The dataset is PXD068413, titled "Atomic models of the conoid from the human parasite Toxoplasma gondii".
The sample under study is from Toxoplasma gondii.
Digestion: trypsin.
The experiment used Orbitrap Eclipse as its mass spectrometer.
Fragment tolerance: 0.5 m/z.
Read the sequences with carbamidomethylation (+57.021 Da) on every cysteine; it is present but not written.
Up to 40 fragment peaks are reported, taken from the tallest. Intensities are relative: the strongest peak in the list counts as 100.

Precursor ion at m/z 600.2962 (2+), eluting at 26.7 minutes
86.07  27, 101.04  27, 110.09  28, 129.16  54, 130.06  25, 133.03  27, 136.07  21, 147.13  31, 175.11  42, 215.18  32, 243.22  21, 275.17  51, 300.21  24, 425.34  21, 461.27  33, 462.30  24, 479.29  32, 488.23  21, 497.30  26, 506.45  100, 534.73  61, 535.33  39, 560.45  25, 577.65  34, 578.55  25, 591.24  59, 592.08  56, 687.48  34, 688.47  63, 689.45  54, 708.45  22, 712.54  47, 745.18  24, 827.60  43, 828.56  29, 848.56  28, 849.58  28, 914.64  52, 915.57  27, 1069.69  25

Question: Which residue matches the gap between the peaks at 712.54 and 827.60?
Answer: The difference is 115.06, which corresponds to aspartate (D), residue mass 115.03.

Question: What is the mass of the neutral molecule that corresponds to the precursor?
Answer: 1198.578 Da, obtained as 2 × (m/z − 1.00728).

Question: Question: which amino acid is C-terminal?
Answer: R = arginine.

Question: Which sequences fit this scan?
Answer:
1. MGPSDISTHVR | 99%

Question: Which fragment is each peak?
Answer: 110.09 [Imm-H], 175.11 [y1], 300.21 [y5^2+], 488.23 [b5], 506.45 [y9^2+], 591.24 [precursor-H2O^2+], 688.47 [b7], 712.54 [y6], 827.60 [y7], 828.56 [y7 isotope], 914.64 [y8], 915.57 [y8 isotope]